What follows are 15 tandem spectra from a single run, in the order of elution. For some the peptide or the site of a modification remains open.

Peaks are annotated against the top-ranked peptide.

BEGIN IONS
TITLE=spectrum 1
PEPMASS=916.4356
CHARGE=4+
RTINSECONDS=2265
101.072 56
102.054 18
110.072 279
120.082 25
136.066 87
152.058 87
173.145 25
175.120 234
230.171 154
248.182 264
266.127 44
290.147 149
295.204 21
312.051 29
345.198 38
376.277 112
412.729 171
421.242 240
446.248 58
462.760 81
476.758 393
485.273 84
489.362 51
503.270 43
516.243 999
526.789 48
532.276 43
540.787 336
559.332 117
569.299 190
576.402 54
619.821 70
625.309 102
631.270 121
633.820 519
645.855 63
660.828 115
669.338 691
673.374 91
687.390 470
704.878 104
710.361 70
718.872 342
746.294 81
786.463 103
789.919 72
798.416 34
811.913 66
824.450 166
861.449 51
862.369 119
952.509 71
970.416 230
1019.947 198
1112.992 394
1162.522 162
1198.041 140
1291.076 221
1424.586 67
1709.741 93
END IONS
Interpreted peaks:
- 175.120: y1+
- 290.147: y2+
- 516.243: y4+
- 631.270: y5+
- 746.294: y6+
- 970.416: y15++
- 1019.947: y16++
- 1112.992: y17++
- 1162.522: y18++
- 1198.041: y19++
- 1291.076: y21++
- 345.198: b1+
- 446.248: b2+
- 559.332: b3+
- 687.390: b4+
- 824.450: b5+
- 412.729: b5++
- 952.509: b6+
- 476.758: b6++
- 540.787: b7++
- 569.299: b8++
- 633.820: b9++
- 669.338: b10++
- 718.872: b11++
- 811.913: b12++
- 861.449: b13++
- 532.276: b7-NH3++
- 625.309: b9-NH3++
- 660.828: b10-NH3++
- 710.361: b11-NH3++
- 266.127: int QH
- 101.072: imm(Q)
- 102.054: imm(E)
- 110.072: imm(H)
- 230.171: whole tag
What it could be:
1) [+229.1629]-DTIQHQQGEAVWVSEGK[+229.1629]MEGMDDDPEDR selected as M+2, confident
Calculated monoisotopic mass: 3659.6874 Da
Share of listed intensity explained: 78%

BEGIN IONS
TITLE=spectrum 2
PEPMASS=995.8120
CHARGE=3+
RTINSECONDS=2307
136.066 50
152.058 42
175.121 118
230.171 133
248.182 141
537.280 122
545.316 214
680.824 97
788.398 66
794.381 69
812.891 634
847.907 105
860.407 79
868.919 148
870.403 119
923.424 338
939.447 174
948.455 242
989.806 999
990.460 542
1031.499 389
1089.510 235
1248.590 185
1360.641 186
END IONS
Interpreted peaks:
- 175.121: y1+
- 537.280: y4+
- 794.381: y6+
- 923.424: y7+
- 1248.590: y10+
- 812.891: y13++
- 870.403: y14++
- 948.455: y15++
- 545.316: b3+
- 788.398: b5+
- 1089.510: b7+
- 1360.641: b9+
- 680.824: b9++
- 868.919: b12++
- 1031.499: b15++
- 939.447: y15-H2O++
- 860.407: b12-NH3++
- 989.806: p-NH3+++
- 230.171: whole tag
What it could be:
1) [+229.1629]-SLDNEWDRDYGRPLDEQESQFR selected as M+1, fairly confident
Calculated monoisotopic mass: 2983.3899 Da
Share of listed intensity explained: 84%

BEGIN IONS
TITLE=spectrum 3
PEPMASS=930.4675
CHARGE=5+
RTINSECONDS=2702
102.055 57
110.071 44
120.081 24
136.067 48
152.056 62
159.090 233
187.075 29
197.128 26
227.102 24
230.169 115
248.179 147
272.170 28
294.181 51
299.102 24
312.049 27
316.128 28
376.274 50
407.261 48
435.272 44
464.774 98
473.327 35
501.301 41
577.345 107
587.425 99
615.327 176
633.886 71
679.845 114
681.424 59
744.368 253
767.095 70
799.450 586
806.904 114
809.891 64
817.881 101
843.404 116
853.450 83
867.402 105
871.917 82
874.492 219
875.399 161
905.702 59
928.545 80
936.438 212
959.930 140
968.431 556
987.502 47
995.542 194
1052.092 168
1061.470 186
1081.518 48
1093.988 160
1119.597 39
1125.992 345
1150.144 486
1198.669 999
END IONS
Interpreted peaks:
- 272.170: y2+
- 874.492: y10++
- 995.542: y12++
- 1052.092: y13++
- 1150.144: y15++
- 767.095: y15+++
- 1198.669: y16++
- 799.450: y16+++
- 587.425: b1+
- 407.261: b3++
- 928.545: b4+
- 464.774: b4++
- 615.327: b6++
- 679.845: b7++
- 744.368: b8++
- 817.881: b9++
- 875.399: b10++
- 968.431: b12++
- 1061.470: b13++
- 1125.992: b14++
- 197.128: int PV
- 227.102: int PE
- 294.181: int PPV
- 316.128: int EW
- 102.055: imm(E)
- 159.090: imm(W)
- 230.169: whole tag
What it could be:
1) [+229.1629]-K[+229.1629]PEDWDEEM[+15.9949]DGEWEPPVIQNPEYK[+229.1629]GEWK[+229.1629]PR selected as M+2, confident
Calculated monoisotopic mass: 4645.3247 Da
Share of listed intensity explained: 73%

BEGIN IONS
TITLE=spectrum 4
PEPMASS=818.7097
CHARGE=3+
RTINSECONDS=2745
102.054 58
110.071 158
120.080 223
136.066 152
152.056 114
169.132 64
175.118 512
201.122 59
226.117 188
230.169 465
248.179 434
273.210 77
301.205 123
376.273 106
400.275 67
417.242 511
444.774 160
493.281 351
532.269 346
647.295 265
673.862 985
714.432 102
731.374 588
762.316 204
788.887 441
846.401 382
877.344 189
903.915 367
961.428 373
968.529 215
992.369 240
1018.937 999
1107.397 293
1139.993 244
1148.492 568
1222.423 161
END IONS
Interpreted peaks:
- 175.118: y1+
- 417.242: y3+
- 532.269: y4+
- 647.295: y5+
- 762.316: y6+
- 877.344: y7+
- 992.369: y8+
- 1107.397: y9+
- 1222.423: y10+
- 301.205: b1+
- 400.275: b2+
- 714.432: b5+
- 493.281: b7++
- 673.862: b10++
- 731.374: b11++
- 788.887: b12++
- 846.401: b13++
- 903.915: b14++
- 961.428: b15++
- 1018.937: b16++
- 1139.993: b18++
- 968.529: b7-NH3+
- 273.210: a1+
- 201.122: int SL
- 102.054: imm(E)
- 120.080: imm(F)
- 230.169: whole tag
What it could be:
1) [+229.1629]-AVNSLRDFVDDDDDDDLER selected as M+1, confident
Calculated monoisotopic mass: 2452.1193 Da
Share of listed intensity explained: 82%

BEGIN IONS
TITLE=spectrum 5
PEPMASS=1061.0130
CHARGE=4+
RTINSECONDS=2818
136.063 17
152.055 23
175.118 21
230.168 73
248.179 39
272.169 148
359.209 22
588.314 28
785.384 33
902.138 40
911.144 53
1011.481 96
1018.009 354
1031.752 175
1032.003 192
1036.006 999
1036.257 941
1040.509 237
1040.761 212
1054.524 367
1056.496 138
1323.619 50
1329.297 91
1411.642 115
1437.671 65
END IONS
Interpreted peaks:
- 175.118: y1+
- 272.169: y2+
- 785.384: y6+
- 1011.481: y8+
- 1411.642: y12+
- 1054.524: y16++
- 359.209: b1+
- 588.314: b4+
- 1437.671: b11+
- 1056.496: p-H2O++++
- 230.168: whole tag
What it could be:
1) [+229.1629]-EGTAFNISSWDK[+229.1629]N[+0.9840]GS[+79.9663]PNK[+229.1629]QPSSEPEWTPEPR, tentative
2) [+229.1629]-EGTAFNISSWDK[+229.1629]NGS[+79.9663]PNK[+229.1629]QPSSEPEWTPEPR selected as M+1, doubtful
The extra dalton could be deamidation or an isotope peak.

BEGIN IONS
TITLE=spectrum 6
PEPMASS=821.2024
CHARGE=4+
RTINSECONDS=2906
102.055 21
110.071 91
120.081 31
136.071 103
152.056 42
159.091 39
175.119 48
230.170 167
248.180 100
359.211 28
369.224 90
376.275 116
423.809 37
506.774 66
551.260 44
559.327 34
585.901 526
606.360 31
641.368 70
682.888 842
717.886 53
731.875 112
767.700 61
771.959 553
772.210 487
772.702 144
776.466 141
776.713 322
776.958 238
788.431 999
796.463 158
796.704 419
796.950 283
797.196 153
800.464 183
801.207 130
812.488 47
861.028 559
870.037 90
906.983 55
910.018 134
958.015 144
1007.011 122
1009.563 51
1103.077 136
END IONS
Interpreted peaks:
- 376.275: y1+
- 423.809: y3++
- 585.901: y6++
- 910.018: y12++
- 359.211: b1+
- 559.327: b3+
- 800.464: b5+
- 641.368: b9++
- 731.875: b10++
- 906.983: b14++
- 861.028: y12-H3PO4++
- 682.888: b10-H3PO4++
- 1007.011: b16-H3PO4++
- 796.463: p-H3PO4++++
- 102.055: imm(E)
- 230.170: whole tag
What it could be:
1) [+229.1629]-ESLLQPEVRT[+79.9663]PPVGMS[+79.9663]PQVLK[+229.1629]K[+229.1629] selected as M+1, fairly confident
Calculated monoisotopic mass: 3279.7676 Da
Share of listed intensity explained: 38%

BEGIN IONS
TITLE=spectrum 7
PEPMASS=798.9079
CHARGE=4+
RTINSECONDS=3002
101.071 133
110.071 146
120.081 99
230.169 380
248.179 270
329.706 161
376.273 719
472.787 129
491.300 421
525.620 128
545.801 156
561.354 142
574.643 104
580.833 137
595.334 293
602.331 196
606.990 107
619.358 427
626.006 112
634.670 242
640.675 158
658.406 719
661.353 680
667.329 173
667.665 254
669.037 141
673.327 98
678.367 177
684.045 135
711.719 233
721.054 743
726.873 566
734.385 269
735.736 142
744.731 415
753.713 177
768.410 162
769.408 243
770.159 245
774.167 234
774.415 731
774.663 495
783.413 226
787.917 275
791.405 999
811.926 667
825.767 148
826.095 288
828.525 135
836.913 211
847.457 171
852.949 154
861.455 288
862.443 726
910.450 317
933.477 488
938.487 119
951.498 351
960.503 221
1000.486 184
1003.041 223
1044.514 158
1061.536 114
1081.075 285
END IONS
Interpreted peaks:
- 376.273: y1+
- 491.300: y2+
- 619.358: y3+
- 734.385: y4+
- 791.405: y5+
- 862.443: y6+
- 933.477: y7+
- 1061.536: y8+
- 836.913: b12++
- 910.450: b13++
- 673.327: b15+++
- 753.713: b17+++
- 602.331: y3-NH3+
- 1044.514: y8-NH3+
- 580.833: b9-H3PO4++
- 787.917: b12-H3PO4++
- 861.455: b13-H3PO4++
- 960.503: b15-H3PO4++
- 1000.486: b15-H2O++
- 1081.075: b17-H3PO4++
- 774.167: p-H3PO4++++
- 101.071: imm(Q)
- 120.081: imm(F)
- 230.169: whole tag
- 774.415: p-H3PO4++++ isotope
- 774.663: p-H3PO4++++ 2nd isotope
What it could be:
1) [+229.1629]-AS[+79.9663]SLLSRFSREEFPTLQAAGDQDK[+229.1629] selected as M+1, tentative
2) [+229.1629]-ASS[+79.9663]LLSRFSREEFPTLQAAGDQDK[+229.1629] selected as M+1, doubtful
3) [+229.1629]-ASSLLSRFS[+79.9663]REEFPTLQAAGDQDK[+229.1629] selected as M+1, doubtful
The fragments leave the site open.

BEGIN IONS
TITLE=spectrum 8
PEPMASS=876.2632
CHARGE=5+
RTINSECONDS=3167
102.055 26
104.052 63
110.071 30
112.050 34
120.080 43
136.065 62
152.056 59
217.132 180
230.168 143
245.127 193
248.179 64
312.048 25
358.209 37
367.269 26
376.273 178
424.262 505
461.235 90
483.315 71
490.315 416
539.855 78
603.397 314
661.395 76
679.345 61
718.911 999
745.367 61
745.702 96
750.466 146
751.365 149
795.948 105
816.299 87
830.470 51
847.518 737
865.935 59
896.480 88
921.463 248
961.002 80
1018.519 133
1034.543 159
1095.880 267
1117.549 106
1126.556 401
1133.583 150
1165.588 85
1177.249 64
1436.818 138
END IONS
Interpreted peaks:
- 376.273: y1+
- 490.315: y2+
- 603.397: y3+
- 750.466: y4+
- 847.518: y5+
- 424.262: y5++
- 483.315: b4++
- 539.855: b5++
- 661.395: b7++
- 1436.818: b8+
- 718.911: b8++
- 795.948: b10++
- 896.480: b12++
- 961.002: b13++
- 1018.519: b14++
- 679.345: b14+++
- 1126.556: b16++
- 751.365: b16+++
- 1095.880: b23+++
- 1133.583: b24+++
- 1177.249: b25+++
- 830.470: b11-H2O++
- 1117.549: b16-H2O++
- 217.132: int PF-CO
- 245.127: int PF
- 358.209: int PFI
- 921.463: int PK[+229.1629]GYMD
- 102.055: imm(E)
- 104.052: imm(M)
- 110.071: imm(H)
- 120.080: imm(F)
- 230.168: whole tag
What it could be:
1) [+229.1629]-IK[+229.1629]QHLENDPGSNEDTDIPK[+229.1629]GYMDLMPFINK[+229.1629] selected as M+1, confident
Calculated monoisotopic mass: 4375.3004 Da
Share of listed intensity explained: 87%

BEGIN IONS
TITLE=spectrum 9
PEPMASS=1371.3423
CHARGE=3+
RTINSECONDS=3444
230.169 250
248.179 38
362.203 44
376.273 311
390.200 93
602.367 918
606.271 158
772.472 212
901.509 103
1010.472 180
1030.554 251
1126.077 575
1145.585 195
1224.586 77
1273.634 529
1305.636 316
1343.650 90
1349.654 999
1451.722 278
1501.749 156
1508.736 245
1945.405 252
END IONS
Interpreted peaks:
- 376.273: y1+
- 602.367: y3+
- 772.472: y5+
- 901.509: y6+
- 1030.554: y7+
- 1145.585: y8+
- 1501.749: y11+
- 230.169: whole tag
What it could be:
1) [+229.1629]-C[+58.0055]SEGSFLLTTFPRPVTVEPM[+15.9949]DQLDDEEGLPEK[+229.1629], tentative

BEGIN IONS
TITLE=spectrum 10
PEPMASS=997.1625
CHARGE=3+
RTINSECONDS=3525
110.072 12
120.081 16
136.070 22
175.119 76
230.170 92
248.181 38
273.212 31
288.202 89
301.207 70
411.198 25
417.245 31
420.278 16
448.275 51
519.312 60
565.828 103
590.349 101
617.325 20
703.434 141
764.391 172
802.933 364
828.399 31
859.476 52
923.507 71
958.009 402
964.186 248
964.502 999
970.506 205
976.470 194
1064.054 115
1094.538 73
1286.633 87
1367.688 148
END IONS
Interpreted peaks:
- 175.119: y1+
- 288.202: y2+
- 417.245: y3+
- 617.325: y5+
- 764.391: y6+
- 976.470: y8+
- 301.207: b1+
- 448.275: b2+
- 519.312: b3+
- 590.349: b4+
- 703.434: b5+
- 565.828: b9++
- 802.933: b13++
- 859.476: b14++
- 923.507: b15++
- 1094.538: y19-H3PO4++
- 958.009: b16-H3PO4++
- 1064.054: b18-H3PO4++
- 273.212: a1+
- 420.278: a2+
- 120.081: imm(F)
- 230.170: whole tag
What it could be:
1) [+229.1629]-AFAALPSSRPVYDIQS[+79.9663]PDFAEELR selected as M+1, confident
Calculated monoisotopic mass: 2987.4633 Da
Share of listed intensity explained: 56%

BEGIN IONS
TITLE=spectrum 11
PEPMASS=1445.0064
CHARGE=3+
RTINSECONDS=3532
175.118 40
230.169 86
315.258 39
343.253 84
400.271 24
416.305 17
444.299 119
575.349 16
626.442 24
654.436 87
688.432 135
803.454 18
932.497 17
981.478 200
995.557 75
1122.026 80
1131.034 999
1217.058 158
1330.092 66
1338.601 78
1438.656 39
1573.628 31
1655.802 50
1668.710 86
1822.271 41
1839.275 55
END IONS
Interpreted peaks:
- 175.118: y1+
- 575.349: y5+
- 688.432: y6+
- 803.454: y7+
- 932.497: y8+
- 981.478: y16++
- 1131.034: y19++
- 1217.058: y21++
- 1338.601: y23++
- 1668.710: y29++
- 1839.275: y32++
- 343.253: b1+
- 444.299: b2+
- 654.436: b4+
- 995.557: b7+
- 1655.802: b13+
- 1122.026: y19-H2O++
- 1330.092: y23-NH3++
- 315.258: a1+
- 416.305: a2+
- 626.442: a4+
- 1438.656: p-NH3+++
- 230.169: whole tag
What it could be:
1) [+229.1629]-LTPLPEDNSMNVDQDGDPSDRMEVQEQEEDISSLIR selected as M+2, fairly confident
Calculated monoisotopic mass: 4330.0056 Da
Share of listed intensity explained: 96%

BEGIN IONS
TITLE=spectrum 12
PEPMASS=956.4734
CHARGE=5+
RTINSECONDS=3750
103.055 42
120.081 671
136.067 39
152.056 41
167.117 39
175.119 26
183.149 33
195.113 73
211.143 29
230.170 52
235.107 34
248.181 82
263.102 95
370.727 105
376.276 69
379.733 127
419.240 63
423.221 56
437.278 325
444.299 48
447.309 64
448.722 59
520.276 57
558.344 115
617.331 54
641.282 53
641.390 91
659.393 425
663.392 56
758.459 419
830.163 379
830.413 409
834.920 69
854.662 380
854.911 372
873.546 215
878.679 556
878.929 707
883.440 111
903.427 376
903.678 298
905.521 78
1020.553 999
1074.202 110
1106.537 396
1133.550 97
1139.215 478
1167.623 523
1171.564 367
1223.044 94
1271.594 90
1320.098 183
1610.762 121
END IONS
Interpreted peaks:
- 175.119: y1+
- 419.240: y3+
- 873.546: y5+
- 437.278: y5++
- 1320.098: y19++
- 444.299: b2+
- 558.344: b3+
- 659.393: b4+
- 758.459: b5+
- 905.521: b6+
- 1020.553: b7+
- 1167.623: b8+
- 641.390: b4-H2O+
- 423.221: int PPLD
- 520.276: int PPPLD
- 617.331: int PPPPLD
- 120.081: imm(F)
- 230.170: whole tag
What it could be:
1) [+229.1629]-TLNTVFDFPPPPLDQVQEEEC[+58.0055]EVERVTEHGT[+79.9663]PK[+229.1629]PFR selected as M+1, leaning
2) [+229.1629]-TLNTVFDFPPPPLDQVQEEEC[+58.0055]EVERVT[+79.9663]EHGTPK[+229.1629]PFR selected as M+1, doubtful
The fragments leave the site open.

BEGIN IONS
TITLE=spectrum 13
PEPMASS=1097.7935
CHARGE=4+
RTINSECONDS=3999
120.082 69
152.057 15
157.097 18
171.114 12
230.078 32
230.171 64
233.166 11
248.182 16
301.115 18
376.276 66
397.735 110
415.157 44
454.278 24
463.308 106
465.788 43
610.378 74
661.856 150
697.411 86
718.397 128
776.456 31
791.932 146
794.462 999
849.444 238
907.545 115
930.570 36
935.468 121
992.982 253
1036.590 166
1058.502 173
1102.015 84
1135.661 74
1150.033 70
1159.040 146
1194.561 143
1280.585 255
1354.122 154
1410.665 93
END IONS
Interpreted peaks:
- 376.276: y1+
- 463.308: y2+
- 610.378: y3+
- 697.411: y4+
- 794.462: y5+
- 397.735: y5++
- 907.545: y6+
- 454.278: y6++
- 1036.590: y7+
- 1135.661: y8+
- 930.570: b4+
- 465.788: b4++
- 661.856: b7++
- 718.397: b8++
- 791.932: b9++
- 849.444: b10++
- 935.468: b12++
- 992.982: b13++
- 776.456: y5-H2O+
- 171.114: int AV
- 230.078: int ND
- 301.115: int DNA
- 415.157: int NDNA
- 120.082: imm(F)
- 230.171: whole tag
What it could be:
1) [+229.1629]-VEK[+229.1629]DYNDLFDGDDM[+15.9949]SNAGDFLNDNAVEIPSFSK[+229.1629] selected as M+3, tentative
2) [+229.1629]-VEK[+229.1629]DYNDLFDGDDM[+15.9949]SNAGDFLNDN[+0.9840]AVEIPSFSK[+229.1629] selected as M+2, doubtful
3) [+229.1629]-VEK[+229.1629]DYNDLFDGDDM[+15.9949]SN[+0.9840]AGDFLNDNAVEIPSFSK[+229.1629] selected as M+2, doubtful
4) [+229.1629]-VEK[+229.1629]DYNDLFDGDDM[+15.9949]SNAGDFLN[+0.9840]DNAVEIPSFSK[+229.1629] selected as M+2, doubtful
The extra dalton could be deamidation or an isotope peak.

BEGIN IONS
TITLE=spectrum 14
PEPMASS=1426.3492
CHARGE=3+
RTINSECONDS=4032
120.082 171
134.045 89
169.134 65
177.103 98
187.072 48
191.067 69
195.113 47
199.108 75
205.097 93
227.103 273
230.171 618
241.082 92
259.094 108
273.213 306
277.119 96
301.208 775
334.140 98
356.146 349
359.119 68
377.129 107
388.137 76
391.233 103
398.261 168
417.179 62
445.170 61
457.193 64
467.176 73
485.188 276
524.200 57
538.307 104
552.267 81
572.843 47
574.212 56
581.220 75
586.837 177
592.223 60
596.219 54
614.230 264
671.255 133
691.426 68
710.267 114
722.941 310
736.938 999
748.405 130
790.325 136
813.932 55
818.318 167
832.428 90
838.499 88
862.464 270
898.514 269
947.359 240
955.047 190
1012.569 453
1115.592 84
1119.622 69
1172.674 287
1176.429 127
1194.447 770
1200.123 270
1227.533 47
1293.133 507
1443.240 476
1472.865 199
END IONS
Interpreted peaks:
- 134.045: y1+
- 191.067: y2+
- 377.129: y4+
- 524.200: y5+
- 581.220: y6+
- 710.267: y7+
- 1194.447: y11+
- 301.208: b1+
- 398.261: b2+
- 691.426: b5+
- 838.499: b6+
- 1115.592: b8+
- 1472.865: b9+
- 736.938: b9++
- 898.514: b12++
- 955.047: b13++
- 1012.569: b14++
- 1119.622: b16++
- 1200.123: b17++
- 359.119: y4-H2O+
- 1176.429: y11-H2O+
- 273.213: a1+
- 177.103: int GF-CO
- 187.072: int DA
- 195.113: int PP
- 199.108: int PE-CO
- 205.097: int GF
- 227.103: int PE
- 241.082: int EE-H2O
- 259.094: int EE
- 277.119: int FE
- 334.140: int EGF
- 356.146: int PEE
- 388.137: int EEE
- 391.233: int PPPV
- 485.188: int PEEE
- 538.307: int PPPVF
- 552.267: int PPEID
- 614.230: int PEEEE
- 671.255: int PEEEEG
- 120.082: imm(F)
- 230.171: whole tag
What it could be:
1) [+229.1629]-APPPVFYNK[+229.1629]PPEIDITC[+58.0055]WDADPVPEEEEGFEGGD selected as M+1, fairly confident

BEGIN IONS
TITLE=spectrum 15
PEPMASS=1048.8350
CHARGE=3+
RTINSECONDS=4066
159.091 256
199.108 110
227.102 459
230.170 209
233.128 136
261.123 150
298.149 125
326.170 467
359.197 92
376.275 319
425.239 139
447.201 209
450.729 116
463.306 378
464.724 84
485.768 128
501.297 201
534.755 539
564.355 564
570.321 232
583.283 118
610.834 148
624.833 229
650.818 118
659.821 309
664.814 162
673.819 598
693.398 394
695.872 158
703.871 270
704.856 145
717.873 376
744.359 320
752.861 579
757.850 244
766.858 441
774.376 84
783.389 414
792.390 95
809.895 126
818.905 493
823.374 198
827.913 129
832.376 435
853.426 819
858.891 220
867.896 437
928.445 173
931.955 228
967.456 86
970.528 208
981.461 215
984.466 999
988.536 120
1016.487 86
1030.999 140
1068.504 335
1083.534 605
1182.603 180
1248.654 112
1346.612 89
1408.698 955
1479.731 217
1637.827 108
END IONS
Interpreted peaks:
- 376.275: y1+
- 463.306: y2+
- 564.355: y3+
- 693.398: y4+
- 501.297: b2+
- 928.445: b5+
- 464.724: b5++
- 673.819: b9++
- 766.858: b10++
- 832.376: b11++
- 867.896: b12++
- 570.321: b3-H3PO4+
- 359.197: b4-H3PO4++
- 967.456: b6-H2O+
- 988.536: b7-H3PO4+
- 1068.504: b7-H2O+
- 534.755: b7-H2O++
- 583.283: b8-H2O++
- 1248.654: b9-H3PO4+
- 624.833: b9-H3PO4++
- 664.814: b9-H2O++
- 717.873: b10-H3PO4++
- 757.850: b10-H2O++
- 783.389: b11-H3PO4++
- 823.374: b11-H2O++
- 818.905: b12-H3PO4++
- 858.891: b12-H2O++
- 931.955: b14-H3PO4++
- 199.108: int TP
- 227.102: int PE
- 233.128: int PY-CO
- 261.123: int PY
- 326.170: int PEV
- 425.239: int PEVV
- 447.201: int PYW
- 159.091: imm(W)
- 230.170: whole tag
What it could be:
1) [+229.1629]-RDS[+79.9663]FIGTPYWMAPEVVMC[+58.0055]ETSK[+229.1629] selected as M+1, fairly confident

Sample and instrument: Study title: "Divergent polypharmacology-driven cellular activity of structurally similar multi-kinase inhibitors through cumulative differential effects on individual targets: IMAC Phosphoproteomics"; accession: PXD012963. The biological source of the sample is Homo sapiens. Sample details: strain: NCI-H1155; material: cells; health: lung cancer cell line; dose: 1 µM; time: 3 h; extract: IMAC phosphopeptide enrichment; tmt channels: DMSO vehicle, foretinib, cabozantinib (duplicates each). The peptides result from digestion with trypsin. Source instrument: Q Exactive.